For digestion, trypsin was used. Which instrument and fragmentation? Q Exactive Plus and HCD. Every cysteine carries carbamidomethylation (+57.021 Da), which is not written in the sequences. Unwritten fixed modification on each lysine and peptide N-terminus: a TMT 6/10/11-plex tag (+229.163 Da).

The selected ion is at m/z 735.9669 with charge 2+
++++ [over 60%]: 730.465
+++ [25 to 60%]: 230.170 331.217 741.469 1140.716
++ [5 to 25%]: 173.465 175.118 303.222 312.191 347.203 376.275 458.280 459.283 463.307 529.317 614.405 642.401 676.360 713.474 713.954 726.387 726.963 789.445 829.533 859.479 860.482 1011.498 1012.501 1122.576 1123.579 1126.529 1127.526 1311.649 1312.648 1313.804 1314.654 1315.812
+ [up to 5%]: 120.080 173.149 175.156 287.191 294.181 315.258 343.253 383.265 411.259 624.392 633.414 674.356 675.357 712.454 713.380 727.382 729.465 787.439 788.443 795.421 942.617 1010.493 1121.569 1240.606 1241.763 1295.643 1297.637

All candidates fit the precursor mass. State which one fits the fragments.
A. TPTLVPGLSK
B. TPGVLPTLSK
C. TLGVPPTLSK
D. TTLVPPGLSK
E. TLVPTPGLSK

Option A. Per candidate, the matched b and y ions number 11 for A, 4 for B, 4 for C, 7 for D and 7 for E.

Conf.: confident, 99%
Annotated peaks: 230.17 is cleaved tag, 294.18 is int(PTL-H2O), 303.22 is a1, 312.19 is int(PTL), 331.22 is b1, 376.28 is y1, 411.26 is int(PTLV), 463.31 is y2, 529.32 is b3, 614.41 is a4, 624.39 is b4-H2O, 633.41 is y4, 642.40 is b4, 712.45 is y5-H2O, 713.47 is a5, 726.96 is parent-H2O²⁺, 730.47 is y5, 741.47 is b5, 829.53 is y6, 942.62 is y7, 1140.72 is y9